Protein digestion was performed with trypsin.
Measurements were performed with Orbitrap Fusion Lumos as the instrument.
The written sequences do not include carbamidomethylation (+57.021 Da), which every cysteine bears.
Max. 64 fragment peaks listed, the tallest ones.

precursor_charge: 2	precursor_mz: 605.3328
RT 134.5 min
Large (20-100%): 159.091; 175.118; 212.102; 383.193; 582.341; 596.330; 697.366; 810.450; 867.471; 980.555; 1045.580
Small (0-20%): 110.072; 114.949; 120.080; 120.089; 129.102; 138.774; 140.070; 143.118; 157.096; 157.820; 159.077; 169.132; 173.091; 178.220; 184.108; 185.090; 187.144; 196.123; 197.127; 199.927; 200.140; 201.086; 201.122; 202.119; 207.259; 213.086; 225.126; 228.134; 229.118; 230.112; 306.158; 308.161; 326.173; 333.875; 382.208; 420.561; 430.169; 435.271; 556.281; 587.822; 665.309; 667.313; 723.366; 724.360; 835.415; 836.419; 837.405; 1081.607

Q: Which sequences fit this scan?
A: QTIGLDFFLR (prob. 0.99)

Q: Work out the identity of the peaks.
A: 175.118 y1, 435.271 y3, 582.341 y4, 697.366 y5, 810.450 y6, 867.471 y7, 980.555 y8, 1081.607 y9, 230.112 b2, 212.102 b2-H2O, 213.086 b2-NH3, 326.173 b3-NH3, 382.208 b4-H2O, 383.193 b4-NH3, 202.119 a2, 596.330 precursor-H2O²⁺, 201.122 internal LD-CO, 229.118 internal LD, 120.080 Imm-F

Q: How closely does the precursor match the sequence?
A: The expected m/z is 605.3350, making the error -3.6 ppm.

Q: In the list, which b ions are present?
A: b2.

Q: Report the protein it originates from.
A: Ras-related protein Rab-28 (RAB28, P51157), residues 43 to 52.